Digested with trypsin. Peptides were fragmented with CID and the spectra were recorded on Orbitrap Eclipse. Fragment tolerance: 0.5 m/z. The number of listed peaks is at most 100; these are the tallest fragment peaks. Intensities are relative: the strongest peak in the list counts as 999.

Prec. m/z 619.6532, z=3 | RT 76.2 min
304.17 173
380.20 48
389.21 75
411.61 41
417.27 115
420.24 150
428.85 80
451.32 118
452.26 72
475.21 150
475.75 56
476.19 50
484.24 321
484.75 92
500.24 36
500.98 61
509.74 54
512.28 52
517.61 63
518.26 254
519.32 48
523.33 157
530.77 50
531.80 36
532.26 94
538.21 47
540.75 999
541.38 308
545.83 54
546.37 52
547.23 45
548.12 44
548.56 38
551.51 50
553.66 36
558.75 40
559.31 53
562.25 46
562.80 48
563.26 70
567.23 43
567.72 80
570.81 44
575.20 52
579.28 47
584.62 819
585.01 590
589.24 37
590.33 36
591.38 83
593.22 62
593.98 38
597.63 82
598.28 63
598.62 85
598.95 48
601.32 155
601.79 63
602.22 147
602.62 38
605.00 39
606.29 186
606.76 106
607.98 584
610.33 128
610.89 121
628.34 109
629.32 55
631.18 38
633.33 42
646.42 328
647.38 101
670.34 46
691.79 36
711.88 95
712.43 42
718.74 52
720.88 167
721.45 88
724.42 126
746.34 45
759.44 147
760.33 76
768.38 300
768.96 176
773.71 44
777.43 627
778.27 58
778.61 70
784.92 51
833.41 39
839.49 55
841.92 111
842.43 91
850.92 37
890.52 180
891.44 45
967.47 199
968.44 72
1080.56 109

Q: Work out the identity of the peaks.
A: 304.17 (y2 +ER) | 417.27 (y3 +I) | 518.26 (y4 +T) | 646.42 (y5 +Q) | 389.21 (y6^2+ +M) | 890.52 (y7 +L) | 509.74 (y8^2+ +Q) | 523.33 (b2 +(tmtpro)-FA) | 610.33 (b3 +S) | 724.42 (b4 +N) | 839.49 (b5 +D) | 967.47 (b6 +Q) | 484.24 (b6^2+) | 1080.56 (b7 +L) | 540.75 (b7^2+) | 606.29 (b8^2+ +M) | 720.88 (b10^2+ +QT) | 841.92 (b12^2+ +IE) | 628.34 (y5-18) | 475.21 (b6-18^2+) | 711.88 (b10-18^2+) | 768.38 (b11-18^2+) | 777.43 (y6 or b11^2+) | 519.32 (y4 13C) | 647.38 (y5 13C) | 891.44 (y7 13C) | 968.44 (b6 13C)

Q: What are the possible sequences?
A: (tmtpro)-FASNDQLMQTIER (confidence 0.99)

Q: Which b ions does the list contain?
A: b2, b3, b4, b5, b6, b7, b8, b10 and b12.